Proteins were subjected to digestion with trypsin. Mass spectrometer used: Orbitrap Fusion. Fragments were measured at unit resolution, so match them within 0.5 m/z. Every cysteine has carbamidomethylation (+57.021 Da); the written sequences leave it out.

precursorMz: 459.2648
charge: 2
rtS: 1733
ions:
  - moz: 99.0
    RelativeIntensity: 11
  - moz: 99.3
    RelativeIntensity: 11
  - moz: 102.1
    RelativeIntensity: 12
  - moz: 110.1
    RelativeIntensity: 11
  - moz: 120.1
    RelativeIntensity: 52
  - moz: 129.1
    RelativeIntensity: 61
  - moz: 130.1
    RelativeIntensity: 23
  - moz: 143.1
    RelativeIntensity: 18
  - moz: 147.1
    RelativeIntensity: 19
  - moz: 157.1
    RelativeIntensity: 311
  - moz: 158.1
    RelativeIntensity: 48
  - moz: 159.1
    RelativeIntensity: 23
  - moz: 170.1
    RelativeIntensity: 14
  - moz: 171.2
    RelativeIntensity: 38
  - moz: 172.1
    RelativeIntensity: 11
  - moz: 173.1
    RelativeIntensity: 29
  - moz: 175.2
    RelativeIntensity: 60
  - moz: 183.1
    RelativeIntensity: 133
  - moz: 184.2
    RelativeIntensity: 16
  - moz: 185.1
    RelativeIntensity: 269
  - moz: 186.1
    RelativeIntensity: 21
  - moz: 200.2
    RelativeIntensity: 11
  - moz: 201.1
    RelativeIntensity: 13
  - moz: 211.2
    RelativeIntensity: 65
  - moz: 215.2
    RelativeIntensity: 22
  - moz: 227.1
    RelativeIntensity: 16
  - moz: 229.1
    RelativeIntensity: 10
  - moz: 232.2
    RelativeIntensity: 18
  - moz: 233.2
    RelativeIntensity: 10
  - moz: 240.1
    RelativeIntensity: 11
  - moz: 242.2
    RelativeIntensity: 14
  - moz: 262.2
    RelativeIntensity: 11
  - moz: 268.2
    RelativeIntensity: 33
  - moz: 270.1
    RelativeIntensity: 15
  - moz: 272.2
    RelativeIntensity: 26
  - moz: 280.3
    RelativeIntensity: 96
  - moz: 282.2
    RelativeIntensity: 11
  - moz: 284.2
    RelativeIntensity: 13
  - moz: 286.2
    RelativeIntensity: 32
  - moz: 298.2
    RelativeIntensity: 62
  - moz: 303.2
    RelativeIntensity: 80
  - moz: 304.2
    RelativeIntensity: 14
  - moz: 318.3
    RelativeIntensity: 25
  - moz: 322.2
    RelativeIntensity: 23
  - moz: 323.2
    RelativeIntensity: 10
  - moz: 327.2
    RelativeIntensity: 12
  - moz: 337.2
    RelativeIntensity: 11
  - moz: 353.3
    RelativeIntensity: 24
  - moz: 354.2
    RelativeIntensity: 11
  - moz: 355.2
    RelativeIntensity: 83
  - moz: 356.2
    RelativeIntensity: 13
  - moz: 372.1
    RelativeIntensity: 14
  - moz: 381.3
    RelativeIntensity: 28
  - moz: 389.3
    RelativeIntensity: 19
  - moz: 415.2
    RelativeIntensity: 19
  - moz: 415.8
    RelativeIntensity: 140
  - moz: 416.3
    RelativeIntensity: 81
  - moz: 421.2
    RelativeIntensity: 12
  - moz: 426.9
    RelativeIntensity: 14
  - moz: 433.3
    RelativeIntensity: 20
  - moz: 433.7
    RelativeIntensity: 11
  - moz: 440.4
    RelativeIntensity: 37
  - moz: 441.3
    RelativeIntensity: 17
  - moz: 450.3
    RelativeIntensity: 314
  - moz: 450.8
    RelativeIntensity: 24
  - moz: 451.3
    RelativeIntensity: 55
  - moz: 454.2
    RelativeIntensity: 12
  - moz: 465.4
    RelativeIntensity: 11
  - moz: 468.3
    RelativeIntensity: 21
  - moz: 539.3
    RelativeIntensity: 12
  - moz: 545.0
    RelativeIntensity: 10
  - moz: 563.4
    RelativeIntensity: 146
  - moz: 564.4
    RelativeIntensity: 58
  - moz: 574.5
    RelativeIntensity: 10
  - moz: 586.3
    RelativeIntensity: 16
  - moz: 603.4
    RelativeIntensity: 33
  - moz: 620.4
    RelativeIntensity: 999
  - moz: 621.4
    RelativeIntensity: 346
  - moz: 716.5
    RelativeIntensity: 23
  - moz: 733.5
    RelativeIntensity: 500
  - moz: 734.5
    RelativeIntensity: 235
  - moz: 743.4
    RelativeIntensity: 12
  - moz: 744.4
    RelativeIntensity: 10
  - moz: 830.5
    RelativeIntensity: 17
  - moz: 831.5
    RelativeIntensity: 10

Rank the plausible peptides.
* SPLGLFAGR (confidence 99%)

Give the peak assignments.
y6 at 620.4; y7 at 733.5; y6 isotope at 621.4; a2 at 157.1; b2 at 185.1; y7 isotope at 734.5; y5 at 563.4; y8 2+ at 415.8; b3-H2O at 280.3; b4 at 355.2; y3 at 303.2; b3 at 298.2; y1 at 175.2; y5 isotope at 564.4; imm F at 120.1; a5 at 440.4; y6-NH3 at 603.4; y3-NH3 at 286.2; y7-NH3 at 716.5; y2-NH3 at 215.2; b5 at 468.3; b4 isotope at 356.2